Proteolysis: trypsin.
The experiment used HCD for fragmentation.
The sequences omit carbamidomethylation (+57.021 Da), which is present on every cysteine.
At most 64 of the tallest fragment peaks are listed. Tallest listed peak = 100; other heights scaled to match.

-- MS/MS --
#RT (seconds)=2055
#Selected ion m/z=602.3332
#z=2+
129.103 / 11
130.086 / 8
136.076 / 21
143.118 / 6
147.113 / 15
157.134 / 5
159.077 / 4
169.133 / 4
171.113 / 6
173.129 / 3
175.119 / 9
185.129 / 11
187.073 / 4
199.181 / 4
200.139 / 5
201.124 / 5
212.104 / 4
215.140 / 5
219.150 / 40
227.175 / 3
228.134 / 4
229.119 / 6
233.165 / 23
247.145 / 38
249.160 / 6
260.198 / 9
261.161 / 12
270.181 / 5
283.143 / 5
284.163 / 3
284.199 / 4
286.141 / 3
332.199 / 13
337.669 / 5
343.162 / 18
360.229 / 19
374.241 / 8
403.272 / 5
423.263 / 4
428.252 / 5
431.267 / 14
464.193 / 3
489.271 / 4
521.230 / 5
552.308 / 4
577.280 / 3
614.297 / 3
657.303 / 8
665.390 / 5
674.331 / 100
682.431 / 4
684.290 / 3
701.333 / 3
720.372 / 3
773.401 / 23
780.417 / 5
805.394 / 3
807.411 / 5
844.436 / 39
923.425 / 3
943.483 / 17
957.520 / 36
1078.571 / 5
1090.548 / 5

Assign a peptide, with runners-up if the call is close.
VFLAVPLCER (prob. 99%)

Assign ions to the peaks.
y5 = 674.331 | a2 = 219.150 | y7 = 844.436 | b2 = 247.145 | y8 = 957.520 | internal FL-CO = 233.165 | y6 = 773.401 | b3 = 360.229 | b4 = 431.267 | internal FLA = 332.199 | internal FL = 261.161 | internal LA = 185.129 | y1 = 175.119 | y5-NH3 = 657.303 | internal AV-CO = 143.118 | internal AV = 171.113 | y5(2+) = 337.669 | a4 = 403.272 | internal LA-CO = 157.134 | internal LAV = 284.199 | y4 = 577.280 | y3 = 464.193

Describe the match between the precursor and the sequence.
The m/z calculates to 602.3314, so the error is +3.1 ppm.

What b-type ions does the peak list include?
b2, b3 and b4.